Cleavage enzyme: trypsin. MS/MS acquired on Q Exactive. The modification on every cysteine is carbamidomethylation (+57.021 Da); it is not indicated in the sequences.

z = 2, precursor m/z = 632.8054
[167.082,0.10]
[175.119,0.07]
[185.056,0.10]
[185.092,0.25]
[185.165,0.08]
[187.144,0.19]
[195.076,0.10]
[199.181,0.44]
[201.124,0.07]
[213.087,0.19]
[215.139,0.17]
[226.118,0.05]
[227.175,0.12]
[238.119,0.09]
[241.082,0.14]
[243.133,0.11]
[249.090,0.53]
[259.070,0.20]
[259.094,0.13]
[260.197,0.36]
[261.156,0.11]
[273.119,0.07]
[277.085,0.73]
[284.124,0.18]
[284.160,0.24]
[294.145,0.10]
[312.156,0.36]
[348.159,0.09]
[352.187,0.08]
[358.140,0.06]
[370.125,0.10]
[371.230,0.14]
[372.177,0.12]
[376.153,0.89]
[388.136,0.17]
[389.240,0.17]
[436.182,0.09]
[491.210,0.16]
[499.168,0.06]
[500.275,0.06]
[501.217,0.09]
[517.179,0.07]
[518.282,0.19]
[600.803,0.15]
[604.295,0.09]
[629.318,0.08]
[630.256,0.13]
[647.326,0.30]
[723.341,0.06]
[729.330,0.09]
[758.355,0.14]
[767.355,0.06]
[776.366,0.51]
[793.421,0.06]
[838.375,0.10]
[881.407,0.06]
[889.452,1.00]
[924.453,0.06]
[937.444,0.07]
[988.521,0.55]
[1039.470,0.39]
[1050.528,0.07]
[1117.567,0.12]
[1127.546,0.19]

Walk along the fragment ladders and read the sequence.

The precursor m/z of 632.8054 at charge 2+ translates to a neutral mass of 1263.596 Da.

The y-ion series, read from the C-terminus, with a start of 19.018 (water plus a proton):
y2 260.197: +241.179 = a gap consistent with K + L/I
y3 389.240: +129.043 = E
y4 518.282: +129.042 = E
y5 647.326: +129.044 = E
y6 776.366: +129.040 = E
y7 889.452: +113.086 = L/I
y8 988.521: +99.069 = V
y9 1117.567: +129.046 = E
Step from the last y ion to MH+: 147.04 = M(+15.99)

Reading the b ions from the N-terminus, with a proton (1.007) as the start:
b2 277.085: +276.078 = a gap consistent with E + M(+15.99)
b3 376.153: +99.068 = V

The steps fix M(ox)EVLEEEE[241.179], where a mass stands for residues that they leave open. I and L are not distinguished.

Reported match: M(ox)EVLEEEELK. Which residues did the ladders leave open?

- LK: calculated 241.179, observed 241.179
Total: 1263.590 Da calculated, 1263.596 Da from the precursor.

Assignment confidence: 0.99
Assigned peaks: 889.45 [y7]; 376.15 [b3]; 277.09 [b2]; 988.52 [y8]; 249.09 [a2]; 776.37 [y6]; 312.16 [b3-CH4SO]; 260.20 [y2]; 647.33 [y5]; 518.28 [y4]; 213.09 [b2-CH4SO]; 388.14 [int. EEE]; 389.24 [y3]; 215.14 [int. LE-CO]; 600.80 [prec-CH4SO 2+]; 758.36 [y6-H2O]; 371.23 [y3-H2O]; 241.08 [int. EE-H2O]; 259.09 [int. EE]; 372.18 [int. LEE]; 1117.57 [y9]; 243.13 [int. LE]; 370.13 [int. EEE-H2O]; 348.16 [a3]; 501.22 [int. LEEE]; 629.32 [y5-H2O]; 517.18 [int. EEEE]; 500.28 [y4-H2O]; 358.14 [b3-H2O]